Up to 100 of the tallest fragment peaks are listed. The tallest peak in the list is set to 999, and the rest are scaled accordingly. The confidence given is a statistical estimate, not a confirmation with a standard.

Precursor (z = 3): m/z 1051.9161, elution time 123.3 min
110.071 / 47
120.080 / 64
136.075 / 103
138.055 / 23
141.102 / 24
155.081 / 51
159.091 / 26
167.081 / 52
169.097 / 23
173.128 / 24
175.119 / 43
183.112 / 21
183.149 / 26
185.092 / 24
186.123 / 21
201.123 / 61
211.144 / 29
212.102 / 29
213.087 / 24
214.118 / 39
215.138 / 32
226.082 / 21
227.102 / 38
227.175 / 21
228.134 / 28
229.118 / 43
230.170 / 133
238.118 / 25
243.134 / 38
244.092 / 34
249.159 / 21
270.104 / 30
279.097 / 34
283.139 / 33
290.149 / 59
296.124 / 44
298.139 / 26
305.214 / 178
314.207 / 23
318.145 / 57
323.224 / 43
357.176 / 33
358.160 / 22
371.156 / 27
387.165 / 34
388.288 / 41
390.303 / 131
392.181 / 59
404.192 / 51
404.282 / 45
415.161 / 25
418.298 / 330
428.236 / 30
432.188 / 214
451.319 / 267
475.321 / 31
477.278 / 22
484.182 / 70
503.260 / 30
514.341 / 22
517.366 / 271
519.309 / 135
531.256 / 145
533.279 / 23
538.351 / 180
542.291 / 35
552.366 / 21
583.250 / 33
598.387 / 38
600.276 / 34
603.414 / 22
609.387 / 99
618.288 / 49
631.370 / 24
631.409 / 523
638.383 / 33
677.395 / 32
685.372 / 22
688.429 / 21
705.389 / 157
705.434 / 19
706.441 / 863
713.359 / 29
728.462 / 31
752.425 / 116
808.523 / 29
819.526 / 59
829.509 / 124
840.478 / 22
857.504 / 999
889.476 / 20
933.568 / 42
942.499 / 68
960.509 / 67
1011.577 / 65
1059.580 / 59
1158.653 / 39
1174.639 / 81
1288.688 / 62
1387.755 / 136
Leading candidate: [TMTpro]-LVNPEPGYNVSLLYDLENLPASK[TMTpro] - 0.99
Monoisotopic mass: 3152.7255 Da; Precursor error: +0.3 ppm; Share of listed intensity explained: 73%; Bonds covered: 16 of 22; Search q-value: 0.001; Source protein: Actin-related protein 2/3 complex subunit 2 (Arpc2, Q9CVB6); Residues: 84-106; Taxon: Mus musculus; Precursor neutral mass: 3152.726 Da; Order taken from the database: P6-G7, L12-E17
Fragment matches: [(451.319, "y1"), (538.351, "y2"), (609.387, "y3"), (706.441, "y4"), (819.526, "y5"), (933.568, "y6"), (840.478, "y12++"), (418.298, "b1"), (517.366, "b2"), (631.409, "b3"), (728.462, "b4"), (857.504, "b5"), (1011.577, "b7"), (1174.639, "b8"), (1288.688, "b9"), (1387.755, "b10"), (688.429, "y4-H2O"), (390.303, "a1"), (603.414, "a3"), (829.509, "a5"), (141.102, "PA-CO internal"), (155.081, "PG internal"), (169.097, "PA internal"), (173.128, "SL-CO internal"), (183.112, "SL-H2O internal"), (183.149, "LP-CO internal"), (186.123, "VN-CO internal"), (201.123, "SL internal"), (211.144, "LP internal"), (212.102, "NP internal"), (214.118, "VN internal"), (215.138, "LE-CO internal"), (226.082, "EN-H2O internal"), (227.102, "PE internal"), (227.175, "LL internal"), (228.134, "NL internal"), (229.118, "DL internal"), (243.134, "LE internal"), (244.092, "EN internal"), (279.097, "YD internal"), (314.207, "SLL internal"), (318.145, "PGY internal"), (357.176, "LEN internal"), (358.160, "DLE internal"), (392.181, "LYD internal"), (432.188, "PGYN internal"), (531.256, "PGYNV internal"), (618.288, "PGYNVS internal"), (136.075, "immonium Y"), (305.214, "intact tag")]

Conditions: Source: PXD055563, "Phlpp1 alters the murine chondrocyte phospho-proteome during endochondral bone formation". This one is from Mus musculus. Sample conditions: material: chondrocytes; extract: total protein (unenriched); fraction: 08. The proteins had been digested by trypsin. Data acquired on Orbitrap Fusion Lumos.